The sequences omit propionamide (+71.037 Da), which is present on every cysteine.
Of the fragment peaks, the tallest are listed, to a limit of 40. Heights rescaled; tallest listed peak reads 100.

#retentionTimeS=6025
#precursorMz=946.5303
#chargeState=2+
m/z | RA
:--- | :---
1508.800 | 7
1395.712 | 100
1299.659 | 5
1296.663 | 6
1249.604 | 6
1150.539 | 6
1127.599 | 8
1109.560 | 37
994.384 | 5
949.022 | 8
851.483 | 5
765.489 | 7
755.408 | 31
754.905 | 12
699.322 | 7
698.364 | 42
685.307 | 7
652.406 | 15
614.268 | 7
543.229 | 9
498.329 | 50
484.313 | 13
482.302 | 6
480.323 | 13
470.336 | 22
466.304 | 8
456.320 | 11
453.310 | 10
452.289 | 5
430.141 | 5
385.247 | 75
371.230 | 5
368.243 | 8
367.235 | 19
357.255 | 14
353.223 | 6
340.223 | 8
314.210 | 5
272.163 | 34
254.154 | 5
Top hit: SILGIISVPLSIGYCASK (0.85); or other (0.15)
Modifications: only the fixed ones
Chemical formula: C86H146N20O25S
Calculated mass: 1891.0489 Da
Precursor error: -1.5 ppm
Share of listed intensity explained: 15%
Bonds covered: 5 of 17
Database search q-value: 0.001
Source protein: Dehydrogenase/reductase SDR family member 7 (DHRS7, Q9Y394)
Neutral mass: 1891.046 Da
Cleavage: one end was not made by the enzyme
Order not shown by the fragments: S1-L3, I6-V8, P9-I12, G13-K18
Identified fragments:
| m/z | ion |
|---|---|
| 314.210 | b3 |
| 353.223 | b4-H2O |
| 371.230 | b4 |
| 456.320 | a5 |
| 466.304 | b5-H2O |
| 484.313 | b5 |
| 699.322 | y6 |
| 765.489 | b8-H2O |
| 1109.560 | y10 |

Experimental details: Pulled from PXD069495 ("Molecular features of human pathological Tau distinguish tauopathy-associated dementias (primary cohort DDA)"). Source species: Homo sapiens. Conditions of this sample: material: cerebral cortex; clinical group: chronic traumatic encephalopathy; extract: sarkosyl-insoluble fraction. Protease for the digest: trypsin. The mass spectrometer was timsTOF Pro.